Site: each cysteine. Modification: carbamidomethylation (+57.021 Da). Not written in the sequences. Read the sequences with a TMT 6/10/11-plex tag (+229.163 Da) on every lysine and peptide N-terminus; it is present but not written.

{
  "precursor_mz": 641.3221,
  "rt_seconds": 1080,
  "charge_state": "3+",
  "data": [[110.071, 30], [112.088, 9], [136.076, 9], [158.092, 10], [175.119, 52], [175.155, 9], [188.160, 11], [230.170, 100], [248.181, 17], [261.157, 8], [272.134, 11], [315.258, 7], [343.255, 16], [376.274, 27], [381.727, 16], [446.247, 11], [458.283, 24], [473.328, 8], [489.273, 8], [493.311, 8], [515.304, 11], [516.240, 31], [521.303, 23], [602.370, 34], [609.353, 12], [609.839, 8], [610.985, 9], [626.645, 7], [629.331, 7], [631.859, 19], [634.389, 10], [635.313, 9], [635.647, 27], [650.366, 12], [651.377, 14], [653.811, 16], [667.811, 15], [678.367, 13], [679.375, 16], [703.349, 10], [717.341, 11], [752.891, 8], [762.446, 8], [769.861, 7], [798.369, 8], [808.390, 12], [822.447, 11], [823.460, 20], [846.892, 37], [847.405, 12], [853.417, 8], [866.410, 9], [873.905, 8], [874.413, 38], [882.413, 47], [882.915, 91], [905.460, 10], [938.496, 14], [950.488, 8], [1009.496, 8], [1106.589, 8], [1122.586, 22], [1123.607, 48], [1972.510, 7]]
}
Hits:
* PGHLQEGFGCVVTNR with a sodium ion in place of a proton (+21.982 Da); the site is not settled (confidence 90%)
Precursor neutral mass: 1920.944 Da
Fragment assignments: 175.12 -> y_1, 489.27 -> y_4, 1009.50 -> y_9, 769.86 -> y_13++, 798.37 -> y_14++, 521.30 -> b_3, 261.16 -> b_3++, 634.39 -> b_4, 762.45 -> b_5, 381.73 -> b_5++, 667.81 -> b_10++, 717.34 -> b_11++, 874.41 -> b_14++, 158.09 -> y_1-NH3, 272.13 -> y_2-NH3, 808.39 -> b_13-H2O++, 493.31 -> a_3, 635.31 -> precursor-H2O+++, 635.65 -> precursor-NH3+++, 110.07 -> immonium H, 112.09 -> immonium R-NH3, 230.17 -> cleaved tag

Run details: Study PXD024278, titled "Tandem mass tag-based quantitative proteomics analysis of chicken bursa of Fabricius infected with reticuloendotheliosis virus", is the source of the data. The sample comes from Gallus gallus. Sample conditions: strain: specific-pathogen-free chicken; material: bursa of Fabricius; fraction: 8. Protease used: trypsin. Fragmentation by HCD; spectra measured on Q Exactive Plus.